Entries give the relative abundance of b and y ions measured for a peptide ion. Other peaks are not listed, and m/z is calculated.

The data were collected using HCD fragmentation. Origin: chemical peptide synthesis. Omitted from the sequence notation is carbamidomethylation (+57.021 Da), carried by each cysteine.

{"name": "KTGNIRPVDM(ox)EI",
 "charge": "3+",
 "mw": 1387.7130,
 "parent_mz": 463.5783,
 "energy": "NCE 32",
 "peaks": {"491.277": [100, "b9++"],"132.102": [64, "y1+"],"564.795": [54, "b10++"],"629.316": [31, "b11++"],"433.764": [16, "b8++"],"335.703": [9, "b6++"],"230.150": [5, "b2+"],"670.399": [4, "b6+"],"981.548": [2, "b9+"],"401.214": [2, "b4+"],"384.230": [1, "b7++"],"866.521": [1, "b8+"],"1102.556": [1, "y9+"],"261.145": [1, "y2+"]}}

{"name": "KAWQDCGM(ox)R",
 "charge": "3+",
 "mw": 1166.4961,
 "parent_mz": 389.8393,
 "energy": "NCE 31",
 "peaks": {"379.176": [100, "y3+"],"175.119": [48, "y1+"],"386.219": [28, "b3+"],"629.304": [26, "b5+"],"539.206": [23, "y4+"],"322.154": [22, "y2+"],"200.139": [22, "b2+"],"654.233": [16, "y5+"],"270.107": [9, "y4++"],"514.277": [4, "b4+"],"190.092": [2, "y3++"]}}

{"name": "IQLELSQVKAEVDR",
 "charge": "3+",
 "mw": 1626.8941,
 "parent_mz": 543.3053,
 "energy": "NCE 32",
 "peaks": {"693.883": [100, "y12++"],"242.150": [34, "b2+"],"572.820": [33, "y10++"],"637.341": [30, "y11++"],"516.278": [26, "y9++"],"717.389": [25, "y6+"],"589.294": [20, "y5+"],"816.457": [14, "y7+"],"1031.548": [14, "y9+"],"757.912": [13, "y13++"],"175.119": [11, "y1+"],"944.516": [7, "y8+"],"518.257": [6, "y4+"],"1144.632": [6, "y10+"],"389.214": [5, "y3+"],"472.762": [3, "y8++"],"1273.675": [2, "y11+"],"359.198": [2, "y6++"],"355.234": [2, "b3+"],"290.146": [2, "y2+"],"484.277": [1, "b4+"],"408.732": [1, "y7++"]}}

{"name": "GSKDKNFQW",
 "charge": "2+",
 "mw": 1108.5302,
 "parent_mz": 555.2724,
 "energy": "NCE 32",
 "peaks": {"205.097": [100, "y1+"],"905.448": [70, "b8+"],"777.389": [54, "b7+"],"837.389": [49, "y6+"],"388.183": [46, "b4+"],"453.227": [45, "b8++"],"389.198": [41, "b7++"],"630.321": [32, "b6+"],"483.246": [31, "y7++"],"516.278": [28, "b5+"],"145.061": [23, "b2+"],"722.362": [19, "y5+"],"333.156": [19, "y2+"],"965.484": [16, "y7+"],"526.762": [13, "y8++"],"273.156": [7, "b3+"],"315.664": [6, "b6++"],"480.224": [5, "y3+"]}}

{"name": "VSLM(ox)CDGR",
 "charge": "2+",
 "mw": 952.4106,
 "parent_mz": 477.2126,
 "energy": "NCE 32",
 "peaks": {"654.233": [100, "y5+"],"507.198": [76, "y4+"],"854.349": [72, "y7+"],"767.317": [49, "y6+"],"232.140": [45, "y2+"],"384.162": [44, "y6++"],"327.620": [33, "y5++"],"187.108": [30, "b2+"],"427.678": [16, "y7++"],"347.167": [14, "y3+"],"300.192": [3, "b3+"],"175.119": [2, "y1+"],"447.227": [2, "b4+"]}}

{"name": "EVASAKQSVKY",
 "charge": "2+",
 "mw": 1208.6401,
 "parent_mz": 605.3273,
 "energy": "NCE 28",
 "peaks": {"491.272": [100, "y9++"],"310.176": [92, "y2+"],"981.536": [74, "y9+"],"229.118": [67, "b2+"],"900.479": [50, "b9+"],"910.499": [38, "y8+"],"514.790": [29, "b10++"],"540.806": [27, "y10++"],"752.430": [23, "y6+"],"300.155": [20, "b3+"],"823.467": [19, "y7+"],"455.753": [17, "y8++"],"182.081": [14, "y1+"],"801.410": [14, "b8+"],"624.335": [14, "y5+"],"496.277": [13, "y4+"],"714.378": [9, "b7+"],"387.187": [8, "b4+"],"409.245": [6, "y3+"],"458.225": [6, "b5+"],"586.320": [4, "b6+"],"1028.573": [4, "b10+"],"412.237": [3, "y7++"],"401.209": [2, "b8++"],"1080.605": [1, "y10+"],"376.719": [1, "y6++"]}}

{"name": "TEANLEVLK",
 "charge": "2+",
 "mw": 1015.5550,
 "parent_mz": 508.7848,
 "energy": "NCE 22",
 "peaks": {"786.472": [100, "y7+"],"231.098": [75, "b2+"],"715.435": [16, "y6+"],"302.135": [9, "b3+"],"488.308": [7, "y4+"],"147.113": [7, "y1+"],"601.392": [6, "y5+"],"915.515": [5, "y8+"],"260.197": [5, "y2+"],"359.265": [4, "y3+"],"416.178": [3, "b4+"],"458.261": [3, "y8++"],"529.262": [2, "b5+"],"757.373": [1, "b7+"],"393.740": [1, "y7++"],"870.457": [1, "b8+"],"658.304": [1, "b6+"],"358.221": [1, "y6++"]}}

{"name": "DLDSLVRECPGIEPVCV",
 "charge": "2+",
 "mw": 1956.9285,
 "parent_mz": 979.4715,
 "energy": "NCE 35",
 "peaks": {"278.117": [100, "y2+"],"474.238": [46, "y4+"],"1484.705": [20, "b13+"],"1088.504": [18, "b9+"],"1355.662": [12, "b12+"],"377.185": [11, "y3+"],"1242.578": [10, "b11+"],"928.473": [8, "b8+"],"870.439": [8, "y8+"],"229.118": [6, "b2+"],"799.431": [6, "b7+"],"431.177": [5, "b4+"],"603.281": [5, "y5+"],"344.145": [5, "b3+"],"1315.613": [4, "y11+"],"544.261": [3, "b5+"],"621.793": [3, "b11++"],"643.330": [2, "b6+"],"118.086": [1, "y1+"],"678.335": [1, "b12++"]}}

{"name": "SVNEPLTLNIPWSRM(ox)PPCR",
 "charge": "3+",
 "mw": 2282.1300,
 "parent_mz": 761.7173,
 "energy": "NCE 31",
 "peaks": {"927.479": [100, "y15++"],"822.411": [22, "y13++"],"1049.022": [22, "y17++"],"301.151": [20, "b3+"],"187.108": [19, "b2+"],"601.781": [13, "y9++"],"430.193": [12, "b4+"],"878.953": [11, "y14++"],"715.345": [11, "y11++"],"771.887": [10, "y12++"],"992.001": [9, "y16++"],"529.255": [5, "y4+"],"175.119": [4, "y1+"],"658.324": [4, "y10++"],"527.246": [1, "b5+"],"640.330": [1, "b6+"]}}

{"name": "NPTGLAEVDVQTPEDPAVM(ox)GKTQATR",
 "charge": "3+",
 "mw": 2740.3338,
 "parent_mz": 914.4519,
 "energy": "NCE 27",
 "peaks": {"758.875": [100, "y14++"],"588.314": [67, "y11++"],"1130.050": [62, "y21++"],"908.462": [58, "y8+"],"1175.620": [47, "y11+"],"1516.742": [46, "y14+"],"809.399": [45, "y15++"],"212.103": [37, "b2+"],"922.962": [35, "y17++"],"483.256": [35, "b5+"],"897.431": [31, "b9+"],"980.476": [30, "y18++"],"1215.103": [29, "y23++"],"683.336": [24, "b7+"],"782.404": [23, "b8+"],"554.293": [22, "b6+"],"175.119": [22, "y1+"],"1030.010": [20, "y19++"],"873.428": [19, "y16++"],"1094.531": [18, "y20++"]}}

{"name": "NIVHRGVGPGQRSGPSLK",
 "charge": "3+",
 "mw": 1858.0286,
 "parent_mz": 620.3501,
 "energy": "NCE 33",
 "peaks": {"620.344": [100, "y13++"],"620.363": [100, "b5+"],"816.458": [28, "y16++"],"147.113": [10, "y1+"],"766.924": [9, "y15++"],"800.427": [8, "b16++"],"856.969": [8, "b17++"],"228.134": [7, "b2+"],"260.197": [2, "y2+"],"513.788": [2, "y10++"],"698.394": [2, "y14++"],"542.299": [2, "y11++"],"327.203": [1, "b3+"],"873.000": [1, "y17++"],"1083.591": [1, "y11+"],"417.241": [1, "b8++"],"833.474": [1, "b8+"],"388.730": [1, "b7++"],"776.453": [1, "b7+"],"708.384": [1, "b14++"]}}

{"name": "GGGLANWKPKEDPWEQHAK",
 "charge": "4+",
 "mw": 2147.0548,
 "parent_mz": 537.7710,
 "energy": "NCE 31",
 "peaks": {"621.976": [100, "y15+++"],"448.225": [90, "y7++"],"678.678": [48, "y17+++"],"612.310": [35, "y5+"],"682.833": [34, "y11++"],"598.297": [33, "y14+++"],"115.050": [29, "b2+"],"598.625": [24, "b16+++"],"147.113": [23, "y1+"],"895.442": [23, "y7+"],"659.671": [20, "y16+++"],"627.317": [17, "b12++"],"483.267": [14, "y4+"],"746.881": [12, "y12++"],"218.150": [11, "y2+"],"560.283": [10, "y13+++"],"355.209": [10, "y3+"],"172.072": [10, "b3+"],"798.389": [9, "y6+"],"697.685": [9, "y18+++"],"897.434": [8, "b16++"],"285.156": [8, "b4+"],"784.410": [8, "b8+"],"356.193": [7, "b5+"],"839.920": [7, "y13++"],"675.844": [6, "b13++"],"932.460": [6, "y15++"],"667.990": [5, "b18+++"],"505.738": [5, "y8++"],"505.283": [4, "b10++"],"1010.469": [4, "y8+"],"455.558": [3, "y11+++"],"498.256": [3, "y12+++"]}}